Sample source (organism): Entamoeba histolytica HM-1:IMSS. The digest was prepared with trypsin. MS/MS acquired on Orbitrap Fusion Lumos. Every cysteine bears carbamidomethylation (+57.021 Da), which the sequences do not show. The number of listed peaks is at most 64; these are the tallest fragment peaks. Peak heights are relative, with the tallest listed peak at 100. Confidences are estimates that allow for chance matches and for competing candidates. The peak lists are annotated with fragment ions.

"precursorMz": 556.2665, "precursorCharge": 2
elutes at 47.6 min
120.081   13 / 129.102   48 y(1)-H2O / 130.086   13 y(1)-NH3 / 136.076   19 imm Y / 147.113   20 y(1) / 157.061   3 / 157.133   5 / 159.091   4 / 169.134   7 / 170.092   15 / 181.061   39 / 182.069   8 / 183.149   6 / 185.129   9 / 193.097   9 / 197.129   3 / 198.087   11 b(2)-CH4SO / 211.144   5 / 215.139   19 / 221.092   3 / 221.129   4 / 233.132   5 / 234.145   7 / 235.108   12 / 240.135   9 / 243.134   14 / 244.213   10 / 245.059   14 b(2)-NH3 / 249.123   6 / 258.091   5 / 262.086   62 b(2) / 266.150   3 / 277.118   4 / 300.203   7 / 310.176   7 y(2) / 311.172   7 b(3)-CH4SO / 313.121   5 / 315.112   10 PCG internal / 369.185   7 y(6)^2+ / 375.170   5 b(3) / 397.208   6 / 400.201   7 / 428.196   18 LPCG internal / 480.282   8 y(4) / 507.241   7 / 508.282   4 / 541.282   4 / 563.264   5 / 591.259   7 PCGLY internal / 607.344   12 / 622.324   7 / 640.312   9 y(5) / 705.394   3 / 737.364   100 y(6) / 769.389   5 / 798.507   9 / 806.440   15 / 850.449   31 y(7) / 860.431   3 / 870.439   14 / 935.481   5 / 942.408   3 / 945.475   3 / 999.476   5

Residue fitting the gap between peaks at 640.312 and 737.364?
Measured gap 97.052 versus residue mass 97.053: a match to proline (P).

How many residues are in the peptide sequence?
Residue count: 9.

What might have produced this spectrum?
- NM[+15.9949]LPCGLYK | very strong

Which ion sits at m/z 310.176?
The ion at m/z 310.176 is y(2), corresponding to the last 2 residues (YK), charge 1+.

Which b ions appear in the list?
b2 and b3.